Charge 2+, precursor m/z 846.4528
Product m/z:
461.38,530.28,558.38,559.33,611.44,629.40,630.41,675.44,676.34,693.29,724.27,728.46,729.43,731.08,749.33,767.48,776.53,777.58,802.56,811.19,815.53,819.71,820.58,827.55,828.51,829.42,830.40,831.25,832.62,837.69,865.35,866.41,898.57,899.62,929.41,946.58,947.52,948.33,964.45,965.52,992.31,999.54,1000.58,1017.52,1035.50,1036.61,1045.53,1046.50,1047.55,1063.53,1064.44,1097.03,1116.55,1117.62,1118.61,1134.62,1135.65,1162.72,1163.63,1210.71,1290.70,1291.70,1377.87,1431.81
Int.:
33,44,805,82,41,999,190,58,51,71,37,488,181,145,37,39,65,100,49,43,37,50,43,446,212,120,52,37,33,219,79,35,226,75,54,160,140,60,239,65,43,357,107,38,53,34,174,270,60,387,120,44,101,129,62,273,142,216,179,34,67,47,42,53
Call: VNTSQYTAVVAPSLGGK
Match confidence: secure
PTMs: none
Chemical formula: C74H122N20O25
Monoisotopic mass: 1690.8890 Da
Matched intensity: 85%
Backbone bonds with an ion: 10 of 16
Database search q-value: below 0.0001
Precursor neutral mass: 1690.891 Da
Stretches of unproven order: V1-T3, S4-Q5, S13-L14, G15-K17
Fragment ions: 461.38 -> y5+, 530.28 -> b5+, 558.38 -> y6+, 559.33 -> y6+ 13C, 611.44 -> y7-H2O+, 629.40 -> y7+, 630.41 -> y7+ 13C, 675.44 -> b6-H2O+, 693.29 -> b6+, 728.46 -> y8+, 729.43 -> y8+ 13C, 731.08 -> y15-H2O++, 776.53 -> b7-H2O+, 827.55 -> y9+, 828.51 -> y9+ 13C, 837.69 -> p-H2O++, 865.35 -> b8+, 866.41 -> b8+ 13C, 898.57 -> y10+, 899.62 -> y10+ 13C, 946.58 -> b9-H2O+, 964.45 -> b9+, 965.52 -> b9+ 13C, 999.54 -> y11+, 1000.58 -> y11+ 13C, 1045.53 -> b10-H2O+, 1046.50 -> b10-NH3+, 1047.55 -> b10-NH3+ 13C, 1063.53 -> b10+, 1064.44 -> b10+ 13C, 1116.55 -> b11-H2O+, 1117.62 -> b11-NH3+, 1118.61 -> b11-NH3+ 13C, 1134.62 -> b11+, 1135.65 -> b11+ 13C, 1162.72 -> y12+, 1163.63 -> y12+ 13C, 1377.87 -> y14+, 1431.81 -> b14+

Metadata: Organisms in this study: Bathymodiolus thermophilus and Bathymodiolus azoricus. Peptides were generated by digestion with trypsin. MS2 resolution: low (0.5 m/z tolerance).